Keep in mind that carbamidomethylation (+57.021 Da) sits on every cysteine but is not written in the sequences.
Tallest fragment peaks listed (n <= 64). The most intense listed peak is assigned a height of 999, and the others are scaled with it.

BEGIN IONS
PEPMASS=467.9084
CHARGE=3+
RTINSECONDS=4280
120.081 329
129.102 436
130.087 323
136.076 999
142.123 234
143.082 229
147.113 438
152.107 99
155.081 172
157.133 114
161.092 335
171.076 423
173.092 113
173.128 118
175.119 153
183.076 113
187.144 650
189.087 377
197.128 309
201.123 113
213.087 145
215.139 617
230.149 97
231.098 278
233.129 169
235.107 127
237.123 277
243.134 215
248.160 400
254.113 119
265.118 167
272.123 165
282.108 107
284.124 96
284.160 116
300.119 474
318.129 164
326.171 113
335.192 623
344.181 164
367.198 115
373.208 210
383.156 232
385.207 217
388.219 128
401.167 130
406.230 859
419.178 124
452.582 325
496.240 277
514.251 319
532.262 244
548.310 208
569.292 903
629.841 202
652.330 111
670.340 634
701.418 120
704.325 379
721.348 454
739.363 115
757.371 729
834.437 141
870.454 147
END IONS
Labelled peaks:
129.102 → y1-H2O
130.087 → y1-NH3
136.076 → imm Y
147.113 → y1
161.092 → int TS-CO
171.076 → int TS-H2O
173.128 → int LS-CO
187.144 → a2
189.087 → int TS
197.128 → b2-H2O
201.123 → int LS
213.087 → int TE-H2O
215.139 → b2
230.149 → y2-H2O
231.098 → int TE
235.107 → int YA
237.123 → int TY-CO
243.134 → int EL
248.160 → y2
265.118 → int TY
284.160 → b3-H2O
300.119 → int STE-H2O
318.129 → int STE
326.171 → int TEL-H2O
335.192 → y3
344.181 → int TEL
385.207 → b4-H2O
388.219 → y4-H2O
406.230 → y4
419.178 → int TSTE
514.251 → b5-H2O
532.262 → b5
569.292 → y5
652.330 → y6-H2O
670.340 → y6
739.363 → y7-H2O
757.371 → y7
870.454 → y8
What it could be: {"LTSTELSTYASTK": 0.99}
Modified residues: none; Elemental formula: C60H100N14O24; Monoisotopic mass: 1400.7035 Da; Precursor error: -0.1 ppm; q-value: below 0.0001

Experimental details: Conditions of this sample: organism: human gut microbiota; material: fecal microbes (stool). Proteins were proteolysed with trypsin. Acquisition details: instrument Orbitrap Fusion, fragmentation HCD.